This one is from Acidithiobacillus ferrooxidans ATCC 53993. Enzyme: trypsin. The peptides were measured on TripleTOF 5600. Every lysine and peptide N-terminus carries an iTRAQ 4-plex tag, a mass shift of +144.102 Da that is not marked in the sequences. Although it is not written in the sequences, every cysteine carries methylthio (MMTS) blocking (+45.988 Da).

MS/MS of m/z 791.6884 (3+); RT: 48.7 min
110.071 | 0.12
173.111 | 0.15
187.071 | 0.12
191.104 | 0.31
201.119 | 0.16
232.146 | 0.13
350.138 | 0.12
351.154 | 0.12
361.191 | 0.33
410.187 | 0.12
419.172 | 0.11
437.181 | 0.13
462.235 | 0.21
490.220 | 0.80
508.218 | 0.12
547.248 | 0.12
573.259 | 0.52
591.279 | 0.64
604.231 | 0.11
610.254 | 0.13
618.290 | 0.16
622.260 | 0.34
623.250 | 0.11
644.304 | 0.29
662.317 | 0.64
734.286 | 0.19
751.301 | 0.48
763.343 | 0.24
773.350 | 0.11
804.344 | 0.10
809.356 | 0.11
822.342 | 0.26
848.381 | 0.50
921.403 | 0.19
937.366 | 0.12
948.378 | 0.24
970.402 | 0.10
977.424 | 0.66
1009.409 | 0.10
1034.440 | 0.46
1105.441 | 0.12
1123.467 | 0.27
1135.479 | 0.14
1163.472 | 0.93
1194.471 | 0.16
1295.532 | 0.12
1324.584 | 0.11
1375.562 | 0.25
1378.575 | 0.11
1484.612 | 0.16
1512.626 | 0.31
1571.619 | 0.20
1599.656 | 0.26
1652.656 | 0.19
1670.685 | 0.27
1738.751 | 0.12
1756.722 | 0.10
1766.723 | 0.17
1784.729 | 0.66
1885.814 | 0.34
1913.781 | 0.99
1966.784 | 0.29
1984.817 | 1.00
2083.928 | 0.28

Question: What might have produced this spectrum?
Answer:
* SEETAEGEGEPDHSANEAVVTA [0.99]

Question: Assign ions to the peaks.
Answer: y2 191.10 | y15++ 763.34 | b2 361.19 | b3 490.22 | b4 591.28 | b5 662.32 | b7 848.38 | b8 977.42 | b9 1034.44 | b10 1163.47 | b12 1375.56 | b13 1512.63 | b14 1599.66 | b15 1670.69 | b16 1784.73 | b17 1913.78 | b18 1984.82 | b4-H2O 573.26 | b5-H2O 644.30 | b6-H2O 773.35 | b15-H2O 1652.66 | b16-H2O 1766.72 | b17-H2O++ 948.38 | b18-H2O 1966.78 | a3 462.24 | internal-EG 187.07 | internal-PDHS 437.18 | internal-PDHSA 508.22 | internal-PDHSAN 622.26 | imm. H 110.07

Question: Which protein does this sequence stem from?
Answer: Small ribosomal subunit protein bS6 (rpsF, B5EPA0), residues 113 to 134.

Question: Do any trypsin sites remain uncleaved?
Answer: No missed cleavages.